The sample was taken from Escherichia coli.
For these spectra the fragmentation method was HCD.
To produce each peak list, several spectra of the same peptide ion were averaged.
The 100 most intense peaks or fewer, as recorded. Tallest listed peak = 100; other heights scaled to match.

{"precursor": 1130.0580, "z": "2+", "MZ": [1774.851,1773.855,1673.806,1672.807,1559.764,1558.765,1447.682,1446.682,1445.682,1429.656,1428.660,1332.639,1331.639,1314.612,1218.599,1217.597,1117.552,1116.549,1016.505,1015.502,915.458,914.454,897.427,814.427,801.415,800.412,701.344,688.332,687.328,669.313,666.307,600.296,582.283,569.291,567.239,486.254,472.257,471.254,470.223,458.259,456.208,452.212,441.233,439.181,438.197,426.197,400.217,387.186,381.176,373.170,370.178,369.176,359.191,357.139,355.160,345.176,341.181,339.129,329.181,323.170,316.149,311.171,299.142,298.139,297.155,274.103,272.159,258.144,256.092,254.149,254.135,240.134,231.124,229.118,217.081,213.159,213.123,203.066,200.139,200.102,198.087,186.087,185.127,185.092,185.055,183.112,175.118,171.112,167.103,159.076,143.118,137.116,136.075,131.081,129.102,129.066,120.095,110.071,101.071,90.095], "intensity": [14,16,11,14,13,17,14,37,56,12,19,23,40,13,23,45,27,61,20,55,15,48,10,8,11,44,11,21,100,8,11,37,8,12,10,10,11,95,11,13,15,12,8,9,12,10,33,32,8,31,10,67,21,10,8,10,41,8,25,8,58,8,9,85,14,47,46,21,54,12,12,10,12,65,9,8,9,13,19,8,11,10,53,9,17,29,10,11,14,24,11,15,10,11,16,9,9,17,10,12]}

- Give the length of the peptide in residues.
  Residues: 21.

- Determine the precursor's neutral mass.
  2258.101 Da, i.e. (m/z − 1.00728) × 2.

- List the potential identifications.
  LDSAVTNLNNTTTNLSEAQSR(+10.01)
ID confidence: secure, 99%

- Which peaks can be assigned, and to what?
  101.071 is immonium Q; 131.081 is internal-SA-CO; 143.118 is internal-AV-CO; 159.076 is internal-SA; 171.112 is internal-AV; 185.055 is internal-DS-H2O; 185.127 is y(1); 200.102 is internal-AQ; 203.066 is internal-DS; 217.081 is internal-SE; 229.118 is b(2); 240.134 is internal-SAV-H2O; 254.149 is y(2)-H2O; 256.092 is internal-DSA-H2O; 258.144 is internal-SAV; 272.159 is y(2); 274.103 is internal-DSA; 298.139 is b(3)-H2O; 299.142 is b(3)-H2O+i; 311.171 is internal-TNL-H2O; 316.149 is b(3); 329.181 is internal-TNL; 359.191 is a(4); 369.176 is b(4)-H2O; 370.178 is b(4)-H2O+i; 373.170 is internal-DSAV; 387.186 is b(4); 400.217 is y(3); 458.259 is a(5); 471.254 is y(4); 472.257 is y(4)+i; 486.254 is b(5); 569.291 is b(6)-H2O; 582.283 is y(5)-H2O; 600.296 is y(5); 669.313 is y(6)-H2O; 687.328 is y(6); 688.332 is y(6)+i; 701.344 is b(7); 800.412 is y(7); 801.415 is y(7)+i; 814.427 is b(8); 897.427 is y(8)-NH3; 914.454 is y(8); 915.458 is y(8)+i; 1015.502 is y(9); 1016.505 is y(9)+i; 1116.549 is y(10); 1117.552 is y(10)+i; 1217.597 is y(11); 1218.599 is y(11)+i; 1314.612 is y(12)-NH3; 1331.639 is y(12); 1332.639 is y(12)+i; 1428.660 is y(13)-NH3; 1429.656 is y(13)-NH3+i; 1445.682 is y(13); 1446.682 is y(13)+i; 1447.682 is y(13)+2i; 1558.765 is y(14); 1559.764 is y(14)+i; 1672.807 is y(15); 1673.806 is y(15)+i; 1773.855 is y(16); 1774.851 is y(16)+i